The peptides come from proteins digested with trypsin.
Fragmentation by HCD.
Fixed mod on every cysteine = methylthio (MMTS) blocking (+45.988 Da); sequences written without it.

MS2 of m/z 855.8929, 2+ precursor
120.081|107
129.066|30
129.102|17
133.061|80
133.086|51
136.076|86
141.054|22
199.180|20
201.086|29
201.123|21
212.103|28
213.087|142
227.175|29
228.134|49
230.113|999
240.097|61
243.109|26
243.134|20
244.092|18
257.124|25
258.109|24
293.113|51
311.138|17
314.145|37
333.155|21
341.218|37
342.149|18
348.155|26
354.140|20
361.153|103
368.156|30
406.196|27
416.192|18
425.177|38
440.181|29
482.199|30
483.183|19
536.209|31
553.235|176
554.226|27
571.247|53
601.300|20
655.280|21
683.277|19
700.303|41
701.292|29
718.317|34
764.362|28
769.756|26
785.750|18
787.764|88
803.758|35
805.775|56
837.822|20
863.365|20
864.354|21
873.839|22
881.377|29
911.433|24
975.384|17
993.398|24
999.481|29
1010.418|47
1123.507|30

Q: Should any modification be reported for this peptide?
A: No, there is none to report.

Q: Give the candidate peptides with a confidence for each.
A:
1. EQQNAFYEILNMPN (prob. 99%)

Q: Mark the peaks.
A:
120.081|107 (imm(F))
129.066|30 (none)
129.102|17 (none)
133.061|80 (y1)
133.086|51 (none)
136.076|86 (imm(Y))
141.054|22 (none)
199.180|20 (IL-CO internal)
201.086|29 (none)
201.123|21 (none)
212.103|28 (y2-H2O)
213.087|142 (y2-NH3)
227.175|29 (IL internal)
228.134|49 (LN internal)
230.113|999 (y2)
240.097|61 (b2-H2O)
243.109|26 (QN internal)
243.134|20 (EI internal)
244.092|18 (none)
257.124|25 (QQ internal)
258.109|24 (b2)
293.113|51 (YE internal)
311.138|17 (FY internal)
314.145|37 (QNA internal)
333.155|21 (NAF internal)
341.218|37 (ILN internal)
342.149|18 (none)
348.155|26 (none)
354.140|20 (none)
361.153|103 (y3)
368.156|30 (b3-H2O)
406.196|27 (YEI internal)
416.192|18 (none)
425.177|38 (none)
440.181|29 (FYE internal)
482.199|30 (b4-H2O)
483.183|19 (b4-NH3)
536.209|31 (none)
553.235|176 (b5-H2O)
554.226|27 (b5-NH3)
571.247|53 (b5)
601.300|20 (none)
655.280|21 (none)
683.277|19 (none)
700.303|41 (b6-H2O)
701.292|29 (b6-NH3)
718.317|34 (b6)
764.362|28 (none)
769.756|26 (none)
785.750|18 (none)
787.764|88 (none)
803.758|35 (none)
805.775|56 (none)
837.822|20 (none)
863.365|20 (b7-H2O)
864.354|21 (b7-NH3)
873.839|22 (none)
881.377|29 (b7)
911.433|24 (none)
975.384|17 (none)
993.398|24 (b8-NH3)
999.481|29 (none)
1010.418|47 (b8)
1123.507|30 (b9)